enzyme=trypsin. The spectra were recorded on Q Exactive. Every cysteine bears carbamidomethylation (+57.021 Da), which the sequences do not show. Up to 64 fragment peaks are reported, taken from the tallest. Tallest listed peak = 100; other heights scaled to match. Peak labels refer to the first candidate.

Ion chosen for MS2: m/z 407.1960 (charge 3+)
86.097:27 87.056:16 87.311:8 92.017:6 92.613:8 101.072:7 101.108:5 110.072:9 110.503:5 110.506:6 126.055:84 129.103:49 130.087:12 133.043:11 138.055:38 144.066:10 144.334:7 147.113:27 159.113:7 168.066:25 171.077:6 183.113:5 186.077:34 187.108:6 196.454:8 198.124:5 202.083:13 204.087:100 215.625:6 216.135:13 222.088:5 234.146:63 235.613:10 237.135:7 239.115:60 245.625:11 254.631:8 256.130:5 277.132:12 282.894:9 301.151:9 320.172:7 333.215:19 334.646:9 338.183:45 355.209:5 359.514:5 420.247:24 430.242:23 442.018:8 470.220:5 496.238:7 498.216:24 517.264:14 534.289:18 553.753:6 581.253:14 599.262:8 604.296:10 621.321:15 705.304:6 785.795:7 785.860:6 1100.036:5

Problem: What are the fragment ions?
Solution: {"y(1)": 147.11, "y(2)": 234.15, "y(3)": 333.22, "y(4)": 420.25, "y(5)": 534.29, "y(6)": 621.32, "b(2)": 239.12, "b(3)": 338.18, "b(4)": 498.22, "b(5)": 599.26, "y(1)-H2O": 129.10, "y(1)-NH3": 130.09, "y(2)-H2O": 216.14, "y(5)-NH3": 517.26, "y(6)-NH3": 604.30, "b(3)-H2O": 320.17, "b(5)-H2O": 581.25, "b(6)-H2O++": 334.65, "a(4)": 470.22, "int NSV": 301.15, "immonium N": 87.06, "immonium K": 101.11, "immonium H": 110.07, "immonium C(cam)": 133.04}

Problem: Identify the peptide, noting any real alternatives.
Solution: THVCTSNSVSK
Estimated probability: 99%